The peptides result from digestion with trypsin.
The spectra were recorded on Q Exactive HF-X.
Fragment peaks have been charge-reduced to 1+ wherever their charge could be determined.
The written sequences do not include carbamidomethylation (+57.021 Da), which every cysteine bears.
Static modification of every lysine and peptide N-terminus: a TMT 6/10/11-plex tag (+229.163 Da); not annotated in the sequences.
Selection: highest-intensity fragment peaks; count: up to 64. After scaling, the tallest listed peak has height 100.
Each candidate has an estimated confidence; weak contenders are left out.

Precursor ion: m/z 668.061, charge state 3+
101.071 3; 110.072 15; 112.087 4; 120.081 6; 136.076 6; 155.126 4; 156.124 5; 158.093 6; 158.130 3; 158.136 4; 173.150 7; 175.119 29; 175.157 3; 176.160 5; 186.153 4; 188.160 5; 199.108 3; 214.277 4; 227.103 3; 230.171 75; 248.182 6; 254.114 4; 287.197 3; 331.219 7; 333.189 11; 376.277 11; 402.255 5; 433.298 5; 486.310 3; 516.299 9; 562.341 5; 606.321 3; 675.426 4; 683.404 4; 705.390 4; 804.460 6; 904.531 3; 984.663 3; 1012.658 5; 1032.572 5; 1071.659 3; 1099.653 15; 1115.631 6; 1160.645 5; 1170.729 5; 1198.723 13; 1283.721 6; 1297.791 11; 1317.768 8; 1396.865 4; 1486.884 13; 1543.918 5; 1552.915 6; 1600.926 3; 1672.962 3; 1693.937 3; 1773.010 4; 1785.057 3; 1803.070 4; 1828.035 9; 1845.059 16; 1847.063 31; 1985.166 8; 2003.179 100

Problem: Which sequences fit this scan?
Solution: TANPKEVVVSSVASR, 99%

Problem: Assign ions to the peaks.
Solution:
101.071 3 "none"; 110.072 15 "none"; 112.087 4 "immonium R-17"; 120.081 6 "none"; 136.076 6 "none"; 155.126 4 "none"; 156.124 5 "none"; 158.093 6 "y1-17"; 158.130 3 "none"; 158.136 4 "none"; 173.150 7 "none"; 175.119 29 "y1"; 175.157 3 "none"; 176.160 5 "none"; 186.153 4 "none"; 188.160 5 "none"; 199.108 3 "none"; 214.277 4 "none"; 227.103 3 "none"; 230.171 75 "intact tag"; 248.182 6 "none"; 254.114 4 "none"; 287.197 3 "none"; 331.219 7 "b1"; 333.189 11 "y3"; 376.277 11 "none"; 402.255 5 "b2"; 433.298 5 "none"; 486.310 3 "none"; 516.299 9 "b3"; 562.341 5 "none"; 606.321 3 "y6"; 675.426 4 "none"; 683.404 4 "none"; 705.390 4 "y7"; 804.460 6 "y8"; 904.531 3 "none"; 984.663 3 "none"; 1012.658 5 "none"; 1032.572 5 "y10"; 1071.659 3 "a6"; 1099.653 15 "b6"; 1115.631 6 "none"; 1160.645 5 "none"; 1170.729 5 "a7"; 1198.723 13 "b7"; 1283.721 6 "none"; 1297.791 11 "b8"; 1317.768 8 "none"; 1396.865 4 "b9"; 1486.884 13 "y12"; 1543.918 5 "none"; 1552.915 6 "b11-18"; 1600.926 3 "y13"; 1672.962 3 "none"; 1693.937 3 "none"; 1773.010 4 "none"; 1785.057 3 "none"; 1803.070 4 "none"; 1828.035 9 "none"; 1845.059 16 "none"; 1847.063 31 "none"; 1985.166 8 "none"; 2003.179 100 "none"

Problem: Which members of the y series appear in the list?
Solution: y1, y3, y6, y7, y8, y10, y12 and y13.